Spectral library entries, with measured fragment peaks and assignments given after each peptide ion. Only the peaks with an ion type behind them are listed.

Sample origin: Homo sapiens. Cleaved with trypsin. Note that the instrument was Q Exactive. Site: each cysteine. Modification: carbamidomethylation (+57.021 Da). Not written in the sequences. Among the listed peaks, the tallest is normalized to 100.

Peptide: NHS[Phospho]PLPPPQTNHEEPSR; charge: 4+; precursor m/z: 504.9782
(431.2110 : 10) [y11+++]
(463.5594 : 9) [y12+++]
(488.2539 : 14) [y4]
(516.1595 : 5) [b4]
(531.2663 : 5) [b5-H3PO4]
(540.2465 : 14) [y9-H2O++]
(549.2558 : 8) [y9++]
(588.7650 : 17) [y10-H2O++]
(597.7776 : 84) [y10++]
(601.2448 : 13) [a5]
(629.2413 : 34) [b5]
(637.7921 : 10) [y11-NH3++]
(646.3019 : 100) [y11++]
(694.8286 : 35) [y12++]
(754.3485 : 7) [y6]
(868.3906 : 7) [y7]
(969.4351 : 23) [y8]
(1194.5530 : 41) [y10]
Assignment confidence: near certain